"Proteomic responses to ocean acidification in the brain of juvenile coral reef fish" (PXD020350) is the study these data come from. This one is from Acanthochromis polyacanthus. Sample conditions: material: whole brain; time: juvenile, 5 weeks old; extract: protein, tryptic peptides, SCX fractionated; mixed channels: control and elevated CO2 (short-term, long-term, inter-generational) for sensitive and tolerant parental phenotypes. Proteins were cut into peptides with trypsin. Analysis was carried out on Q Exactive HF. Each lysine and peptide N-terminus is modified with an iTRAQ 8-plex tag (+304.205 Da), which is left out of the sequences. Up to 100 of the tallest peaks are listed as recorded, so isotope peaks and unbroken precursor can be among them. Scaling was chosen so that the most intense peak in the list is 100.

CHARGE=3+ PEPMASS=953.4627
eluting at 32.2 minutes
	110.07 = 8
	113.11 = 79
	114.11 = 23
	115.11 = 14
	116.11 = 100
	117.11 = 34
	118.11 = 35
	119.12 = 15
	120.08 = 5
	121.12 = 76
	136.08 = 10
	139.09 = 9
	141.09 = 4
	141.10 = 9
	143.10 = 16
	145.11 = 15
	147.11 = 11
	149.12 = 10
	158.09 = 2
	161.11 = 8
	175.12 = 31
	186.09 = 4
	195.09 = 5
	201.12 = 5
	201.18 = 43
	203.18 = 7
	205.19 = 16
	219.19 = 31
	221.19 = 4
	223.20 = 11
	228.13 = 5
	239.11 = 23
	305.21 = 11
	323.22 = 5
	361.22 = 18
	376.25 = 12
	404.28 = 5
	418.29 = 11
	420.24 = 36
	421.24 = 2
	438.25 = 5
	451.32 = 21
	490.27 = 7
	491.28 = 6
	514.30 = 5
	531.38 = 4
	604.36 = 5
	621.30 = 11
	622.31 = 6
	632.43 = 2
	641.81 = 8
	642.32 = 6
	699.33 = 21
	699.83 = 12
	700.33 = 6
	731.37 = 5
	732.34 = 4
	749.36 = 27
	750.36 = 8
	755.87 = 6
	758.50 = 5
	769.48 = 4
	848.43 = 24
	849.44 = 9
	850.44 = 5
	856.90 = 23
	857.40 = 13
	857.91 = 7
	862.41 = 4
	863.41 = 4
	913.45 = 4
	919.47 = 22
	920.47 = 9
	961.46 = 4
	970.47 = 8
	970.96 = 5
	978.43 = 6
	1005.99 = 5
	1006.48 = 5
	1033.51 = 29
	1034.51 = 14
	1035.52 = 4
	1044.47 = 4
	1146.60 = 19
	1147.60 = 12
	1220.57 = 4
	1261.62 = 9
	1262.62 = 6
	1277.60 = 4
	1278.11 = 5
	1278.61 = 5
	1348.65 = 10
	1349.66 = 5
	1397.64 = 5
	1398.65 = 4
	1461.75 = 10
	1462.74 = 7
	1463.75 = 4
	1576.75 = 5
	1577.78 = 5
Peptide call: DALRDEYDDLSDLNAVQMESVR (99%)
PTMs: only the fixed ones; Calculated mass: 2857.3707 Da; Share of listed intensity explained: 72%; Bonds covered: 16 of 21; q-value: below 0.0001; Organism: Acanthochromis polyacanthus; Observed mass: 2857.366 Da
Annotated peaks: y1 (175.12) | y3 (361.22) | y4 (490.27) | y5 (621.30) | y6 (749.36) | y7 (848.43) | y8 (919.47) | y9 (1033.51) | y10 (1146.60) | y11 (1261.62) | y12 (1348.65) | y13 (1461.75) | y13++ (731.37) | y14 (1576.75) | b1 (420.24) | b3 (604.36) | b5++ (438.25) | b8++ (641.81) | b9 (1397.64) | b9++ (699.33) | b10++ (755.87) | b12++ (856.90) | b13++ (913.45) | b14++ (970.47) | b15++ (1005.99) | y1-NH3 (158.09) | y6-NH3 (732.34) | b14-H2O++ (961.46) | int. NA (186.09) | int. LS (201.12) | int. LN (228.13) | Imm-Y (136.08) | cleaved tag (305.21) | reporter (113.11) | reporter (114.11) | reporter (115.11) | reporter (116.11) | reporter (117.11) | reporter (118.11) | reporter (119.12) | reporter (121.12) | b1 M+1 (421.24) | y5 M+1 (622.31) | b8++ M+1 (642.32) | b9++ M+1 (699.83) | b9++ M+2 (700.33) | y6 M+1 (750.36) | y7 M+1 (849.44) | y7 M+2 (850.44) | b12++ M+1 (857.40) | b12++ M+2 (857.91) | y8 M+1 (920.47) | b15++ M+1 (1006.48) | y9 M+1 (1034.51) | y9 M+2 (1035.52) | y10 M+1 (1147.60) | y11 M+1 (1262.62) | y12 M+1 (1349.66) | b9 M+1 (1398.65) | y13 M+1 (1462.74) | y13 M+2 (1463.75)